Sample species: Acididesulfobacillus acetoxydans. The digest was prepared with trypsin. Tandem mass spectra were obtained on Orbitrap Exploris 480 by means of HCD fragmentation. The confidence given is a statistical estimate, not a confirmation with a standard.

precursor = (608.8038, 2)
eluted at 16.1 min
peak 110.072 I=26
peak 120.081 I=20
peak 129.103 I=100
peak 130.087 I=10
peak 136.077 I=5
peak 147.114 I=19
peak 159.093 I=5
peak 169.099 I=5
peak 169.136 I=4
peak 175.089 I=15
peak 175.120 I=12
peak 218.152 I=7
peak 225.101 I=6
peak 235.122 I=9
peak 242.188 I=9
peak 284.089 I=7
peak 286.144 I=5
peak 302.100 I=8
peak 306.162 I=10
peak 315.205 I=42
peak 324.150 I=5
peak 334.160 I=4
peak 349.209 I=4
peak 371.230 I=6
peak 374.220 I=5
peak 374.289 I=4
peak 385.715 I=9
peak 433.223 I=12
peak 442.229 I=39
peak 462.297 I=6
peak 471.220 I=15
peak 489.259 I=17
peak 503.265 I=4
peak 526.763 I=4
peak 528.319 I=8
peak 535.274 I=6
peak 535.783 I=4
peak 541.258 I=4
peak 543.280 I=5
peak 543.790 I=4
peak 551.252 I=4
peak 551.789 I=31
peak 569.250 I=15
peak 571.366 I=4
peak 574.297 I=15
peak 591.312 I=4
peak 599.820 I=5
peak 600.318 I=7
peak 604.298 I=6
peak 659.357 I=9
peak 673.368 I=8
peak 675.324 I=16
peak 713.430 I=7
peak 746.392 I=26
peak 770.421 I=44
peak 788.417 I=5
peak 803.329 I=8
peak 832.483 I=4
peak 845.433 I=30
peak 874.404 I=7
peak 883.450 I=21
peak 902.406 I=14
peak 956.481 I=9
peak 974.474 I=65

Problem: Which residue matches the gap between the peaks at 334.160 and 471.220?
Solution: Gap: 137.060 | Match: histidine (H) | Residue mass: 137.059

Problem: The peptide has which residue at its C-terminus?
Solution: Residue: lysine (K).

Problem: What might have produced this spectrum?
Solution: FWHSMGGVPAK, 99%

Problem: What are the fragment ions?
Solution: 147.114 y1 +K, 218.152 y2 +A, 315.205 y3 +P, 528.319 y6 +GGV, 659.357 y7 +M, 746.392 y8 +S, 883.450 y9 +H, 442.229 y9++, 535.274 y10++ +W, 334.160 b2 +FW, 471.220 b3 +H, 803.329 b7, 902.406 b8 +V, 129.103 y1-H2O, 130.087 y1-NH3, 433.223 y9-H2O++, 526.763 y10-NH3++, 306.162 a2, 874.404 a8, 110.072 imm(H), 120.081 imm(F), 159.093 imm(W)